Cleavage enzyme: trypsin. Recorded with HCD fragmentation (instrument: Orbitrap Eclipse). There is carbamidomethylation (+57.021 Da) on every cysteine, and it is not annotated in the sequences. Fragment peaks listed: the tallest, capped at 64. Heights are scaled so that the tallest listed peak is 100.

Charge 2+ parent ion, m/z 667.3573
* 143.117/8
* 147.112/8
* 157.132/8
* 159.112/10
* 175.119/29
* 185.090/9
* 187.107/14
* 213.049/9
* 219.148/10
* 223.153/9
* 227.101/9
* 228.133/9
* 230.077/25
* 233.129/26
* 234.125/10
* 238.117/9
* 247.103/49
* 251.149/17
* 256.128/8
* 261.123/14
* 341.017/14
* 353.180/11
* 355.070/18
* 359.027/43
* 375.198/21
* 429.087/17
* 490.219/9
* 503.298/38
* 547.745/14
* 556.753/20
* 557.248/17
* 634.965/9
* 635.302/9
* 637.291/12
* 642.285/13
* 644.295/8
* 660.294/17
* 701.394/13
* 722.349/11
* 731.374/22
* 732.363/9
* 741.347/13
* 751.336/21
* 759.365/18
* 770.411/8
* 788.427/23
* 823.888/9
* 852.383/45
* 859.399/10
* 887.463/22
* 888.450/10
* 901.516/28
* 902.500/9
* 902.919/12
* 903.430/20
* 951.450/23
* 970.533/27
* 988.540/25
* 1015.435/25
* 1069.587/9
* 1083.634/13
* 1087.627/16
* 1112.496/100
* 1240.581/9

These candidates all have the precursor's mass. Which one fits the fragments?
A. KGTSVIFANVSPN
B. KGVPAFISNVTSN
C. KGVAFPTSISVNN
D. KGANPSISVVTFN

Best fit: C
Totals of matched b and y ions: 0 for A, 0 for B, 7 for C and 0 for D.

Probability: 0.99
Ions assigned:
247.103: y2+
503.298: b5+
701.394: b7+
788.427: b8+
901.516: b9+
988.540: b10+
1087.627: b11+
230.077: y2-NH3+
770.411: b8-H2O+
970.533: b10-H2O+
1069.587: b11-H2O+
228.133: GVA internal